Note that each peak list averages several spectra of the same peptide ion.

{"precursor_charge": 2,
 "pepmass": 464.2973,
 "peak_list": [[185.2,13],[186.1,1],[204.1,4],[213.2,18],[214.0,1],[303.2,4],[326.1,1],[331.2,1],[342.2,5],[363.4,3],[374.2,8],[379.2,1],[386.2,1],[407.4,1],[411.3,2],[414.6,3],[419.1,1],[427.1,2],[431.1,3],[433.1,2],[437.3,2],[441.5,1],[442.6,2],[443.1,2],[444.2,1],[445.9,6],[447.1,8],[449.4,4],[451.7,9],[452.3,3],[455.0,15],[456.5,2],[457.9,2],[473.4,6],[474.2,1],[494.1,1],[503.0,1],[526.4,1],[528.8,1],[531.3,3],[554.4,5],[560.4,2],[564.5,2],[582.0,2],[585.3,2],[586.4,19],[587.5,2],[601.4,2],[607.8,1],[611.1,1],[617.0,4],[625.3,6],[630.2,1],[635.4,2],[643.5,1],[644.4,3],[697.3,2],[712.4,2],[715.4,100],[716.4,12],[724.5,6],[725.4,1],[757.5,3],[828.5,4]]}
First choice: VLELVAVGK
Assignment confidence: 99%
Modified residues: none | Chemical formula: C43H78N10O12 | Protein: Lon protease homolog, mitochondrial (pim1, Q09769) | Organism: Schizosaccharomyces pombe | Residues the ladder does not order: G8-K9
Fragment assignments:
| m/z | ion |
|---|---|
| 204.1 | y2 |
| 303.2 | y3 |
| 374.2 | y4 |
| 473.4 | y5 |
| 586.4 | y6 |
| 715.4 | y7 |
| 828.5 | y8 |
| 213.2 | b2 |
| 342.2 | b3 |
| 554.4 | b5 |
| 625.3 | b6 |
| 724.5 | b7 |
| 185.2 | a2 |
| 455.0 | precursor-H2O^2 |
| 474.2 | y5 M+1 |
| 587.5 | y6 M+1 |
| 716.4 | y7 M+1 |
| 725.4 | b7 M+1 |

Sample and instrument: Organism of origin: Schizosaccharomyces pombe. The fragments were produced by CID. Fragments were measured at unit resolution, so match them within 0.5 m/z.